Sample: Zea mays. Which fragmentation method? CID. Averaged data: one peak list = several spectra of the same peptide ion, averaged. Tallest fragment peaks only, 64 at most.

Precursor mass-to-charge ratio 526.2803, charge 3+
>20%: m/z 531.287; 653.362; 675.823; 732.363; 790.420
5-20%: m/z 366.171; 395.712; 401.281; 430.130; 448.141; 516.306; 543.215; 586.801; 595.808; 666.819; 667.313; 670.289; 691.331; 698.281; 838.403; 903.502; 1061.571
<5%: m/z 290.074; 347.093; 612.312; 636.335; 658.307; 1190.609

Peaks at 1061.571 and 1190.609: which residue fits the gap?
They sit 129.038 apart, and that matches glutamate (E) (residue mass 129.043).

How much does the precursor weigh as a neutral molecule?
1575.819 Da; that is (m/z − 1.00728) times 3.

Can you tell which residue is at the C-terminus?
Arginine, R.

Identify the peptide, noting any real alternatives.
LIC(+57.02)EGTLHHDIIR
Assignment confidence: 0.99

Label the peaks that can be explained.
401.28 y3, 516.31 y4, 653.36 y5, 790.42 y6, 395.71 y6²⁺, 903.50 y7, 1061.57 y9, 531.29 y9²⁺, 1190.61 y10, 595.81 y10²⁺, 675.82 y11²⁺, 732.36 y12²⁺, 636.34 y5-NH3, 586.80 y10-H2O²⁺, 666.82 y11-H2O²⁺, 667.31 y11-NH3²⁺, 290.07 internal C(+57.02)E, 347.09 internal C(+57.02)EG, 366.17 internal HDI, 448.14 internal C(+57.02)EGT

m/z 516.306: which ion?
That's y4 at m/z 516.306, in other words the last 4 residues (DIIR), charge 1+.

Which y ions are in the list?
y3, y4, y5, y6, y7, y9, y10, y11 and y12.